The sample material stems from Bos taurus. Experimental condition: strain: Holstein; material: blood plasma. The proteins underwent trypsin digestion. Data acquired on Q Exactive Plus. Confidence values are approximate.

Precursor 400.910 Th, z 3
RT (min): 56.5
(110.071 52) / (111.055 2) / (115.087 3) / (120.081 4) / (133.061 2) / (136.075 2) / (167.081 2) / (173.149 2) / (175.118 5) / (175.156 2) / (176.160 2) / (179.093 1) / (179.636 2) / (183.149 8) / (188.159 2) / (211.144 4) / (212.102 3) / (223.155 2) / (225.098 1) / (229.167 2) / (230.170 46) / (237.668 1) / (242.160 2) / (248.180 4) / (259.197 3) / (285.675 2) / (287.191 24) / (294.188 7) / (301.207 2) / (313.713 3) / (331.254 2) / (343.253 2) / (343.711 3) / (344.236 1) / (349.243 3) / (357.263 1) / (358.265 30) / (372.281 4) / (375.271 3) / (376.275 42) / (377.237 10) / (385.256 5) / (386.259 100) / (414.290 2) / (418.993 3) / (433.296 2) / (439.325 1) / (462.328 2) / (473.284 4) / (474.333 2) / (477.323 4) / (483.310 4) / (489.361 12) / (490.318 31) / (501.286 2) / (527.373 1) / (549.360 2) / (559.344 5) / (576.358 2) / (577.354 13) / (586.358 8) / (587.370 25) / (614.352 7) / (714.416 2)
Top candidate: (+229.16)-GVPMPNK(+229.16)
Estimated confidence: firm
Modified residues: a TMT 6/10/11-plex tag on the N-terminus and a TMT 6/10/11-plex tag on K7
Theoretical neutral mass: 1199.7102 Da
Share of listed intensity explained: 62%
Bonds covered: 6 of 6
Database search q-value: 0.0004
Source protein: Alpha-2-macroglobulin (A2M, Q7SIH1)
Protein positions: 376-382
Species: Bos taurus
Order not fixed by the main ion series: none
Ions assigned:
(110.071 52) unassigned / (111.055 2) unassigned / (115.087 3) unassigned / (120.081 4) unassigned / (133.061 2) unassigned / (136.075 2) unassigned / (167.081 2) unassigned / (173.149 2) unassigned / (175.118 5) unassigned / (175.156 2) unassigned / (176.160 2) unassigned / (179.093 1) unassigned / (179.636 2) unassigned / (183.149 8) unassigned / (188.159 2) unassigned / (211.144 4) unassigned / (212.102 3) int. PN / (223.155 2) unassigned / (225.098 1) unassigned / (229.167 2) unassigned / (230.170 46) intact tag / (237.668 1) unassigned / (242.160 2) unassigned / (248.180 4) unassigned / (259.197 3) a1 / (285.675 2) y3-NH3^2 / (287.191 24) b1 / (294.188 7) y3^2 / (301.207 2) unassigned / (313.713 3) unassigned / (331.254 2) unassigned / (343.253 2) unassigned / (343.711 3) unassigned / (344.236 1) unassigned / (349.243 3) unassigned / (357.263 1) unassigned / (358.265 30) a2 / (372.281 4) unassigned / (375.271 3) unassigned / (376.275 42) y1 / (377.237 10) unassigned / (385.256 5) unassigned / (386.259 100) b2 / (414.290 2) unassigned / (418.993 3) unassigned / (433.296 2) unassigned / (439.325 1) unassigned / (462.328 2) unassigned / (473.284 4) unassigned / (474.333 2) unassigned / (477.323 4) unassigned / (483.310 4) b3 / (489.361 12) unassigned / (490.318 31) y2 / (501.286 2) unassigned / (527.373 1) unassigned / (549.360 2) unassigned / (559.344 5) unassigned / (576.358 2) unassigned / (577.354 13) unassigned / (586.358 8) a4 / (587.370 25) y3 / (614.352 7) b4 / (714.416 2) unassigned